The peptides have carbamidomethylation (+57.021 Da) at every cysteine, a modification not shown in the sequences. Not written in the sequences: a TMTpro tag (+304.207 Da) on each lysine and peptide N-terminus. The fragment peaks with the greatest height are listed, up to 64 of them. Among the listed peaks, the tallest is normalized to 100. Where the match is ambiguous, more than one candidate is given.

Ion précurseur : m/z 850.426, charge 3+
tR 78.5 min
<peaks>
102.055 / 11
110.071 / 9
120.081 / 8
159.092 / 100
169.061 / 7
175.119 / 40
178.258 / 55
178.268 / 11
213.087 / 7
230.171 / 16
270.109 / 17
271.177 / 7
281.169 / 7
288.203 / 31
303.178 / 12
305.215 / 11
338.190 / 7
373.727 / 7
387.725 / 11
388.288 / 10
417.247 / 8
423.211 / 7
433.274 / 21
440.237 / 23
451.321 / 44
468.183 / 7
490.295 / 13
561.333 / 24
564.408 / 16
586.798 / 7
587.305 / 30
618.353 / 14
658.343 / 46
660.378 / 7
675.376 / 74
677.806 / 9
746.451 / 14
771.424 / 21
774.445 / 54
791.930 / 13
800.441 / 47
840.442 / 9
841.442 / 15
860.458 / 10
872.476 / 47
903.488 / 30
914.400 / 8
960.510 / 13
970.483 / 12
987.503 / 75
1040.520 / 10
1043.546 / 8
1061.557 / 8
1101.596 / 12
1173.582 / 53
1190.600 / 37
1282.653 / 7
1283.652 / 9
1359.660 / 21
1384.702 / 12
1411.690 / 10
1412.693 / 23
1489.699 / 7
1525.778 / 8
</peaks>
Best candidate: QGAGGVEGTEWWDTLAFHQR
Est. probability: 99%
Molecular formula: C108[13C]7H166N30[15N]2O34; Monoisotopic mass: 2548.2420 Da; Explained intensity: 63%; Bonds covered: 19 of 19; Protein: Chondroitin sulfate proteoglycan 4 (Cspg4, Q8VHY0); Protein's organism: Mus musculus
Identified fragments: y1 +R at 175.119, y2 +Q at 303.178, y3 +H at 440.237, y4 +F at 587.305, y5 +A at 658.343, y6 +L at 771.424, y7 +T at 872.476, y8 +D at 987.503, y9 +W at 1173.582, y10 +W at 1359.660, b1 +Q at 433.274, b2 +G at 490.295, b3 +A at 561.333, b4 +G at 618.353, b5 +G at 675.376, b6 +V at 774.445, b7 +E at 903.488, b8 +G at 960.510, b9 +T at 1061.557, b10 +E at 1190.600, y3-NH3 at 423.211, y8-NH3 at 970.483, b9-H2O at 1043.546, a6 at 746.451, imm(E) at 102.055, imm(H) at 110.071, imm(F) at 120.081, imm(W) at 159.092, whole tag at 305.215

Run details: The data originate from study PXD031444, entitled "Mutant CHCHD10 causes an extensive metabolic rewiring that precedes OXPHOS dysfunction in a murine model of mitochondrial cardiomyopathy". Species of origin: Mus musculus. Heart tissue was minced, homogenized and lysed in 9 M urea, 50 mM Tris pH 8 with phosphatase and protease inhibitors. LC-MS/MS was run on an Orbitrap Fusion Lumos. Sample details: material: heart. The digest was prepared with trypsin. The measurements used Orbitrap Fusion Lumos as the mass spectrometer and HCD for fragmentation.